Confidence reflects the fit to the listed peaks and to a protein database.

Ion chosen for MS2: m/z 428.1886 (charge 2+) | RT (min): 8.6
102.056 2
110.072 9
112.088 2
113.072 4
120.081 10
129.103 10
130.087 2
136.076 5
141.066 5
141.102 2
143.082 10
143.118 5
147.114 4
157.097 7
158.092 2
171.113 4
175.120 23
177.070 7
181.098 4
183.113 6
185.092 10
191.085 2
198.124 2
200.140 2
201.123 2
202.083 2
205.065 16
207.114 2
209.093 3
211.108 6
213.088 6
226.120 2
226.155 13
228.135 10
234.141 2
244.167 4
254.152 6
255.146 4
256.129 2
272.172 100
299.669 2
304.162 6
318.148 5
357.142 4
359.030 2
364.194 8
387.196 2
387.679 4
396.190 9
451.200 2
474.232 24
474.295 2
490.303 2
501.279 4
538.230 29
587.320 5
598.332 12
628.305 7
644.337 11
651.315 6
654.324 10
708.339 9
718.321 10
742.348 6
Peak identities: [(538.230, "y4"), (474.232, "y4-CH4SO"), (175.120, "y1"), (205.065, "b2"), (644.337, "y6-CH4SO"), (396.190, "p-CH4SO²⁺"), (708.339, "y6"), (177.070, "a2"), (254.152, "b3-CH4SO"), (651.315, "y5"), (304.162, "y2"), (141.066, "b2-CH4SO"), (587.320, "y5-CH4SO"), (318.148, "b3"), (158.092, "y1-NH3"), (451.200, "y3"), (112.088, "Imm-R-NH3"), (102.056, "Imm-E")]
Candidate sequences: {"M[Oxidation]GLSM[Oxidation]ER": 0.99}
Elemental formula: C32H58N10O13S2
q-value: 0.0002
Protein's organism: Homo sapiens

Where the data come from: Biological source: Homo sapiens. Cleaved with trypsin. The instrument was Orbitrap Fusion Lumos, and the fragmentation method was HCD.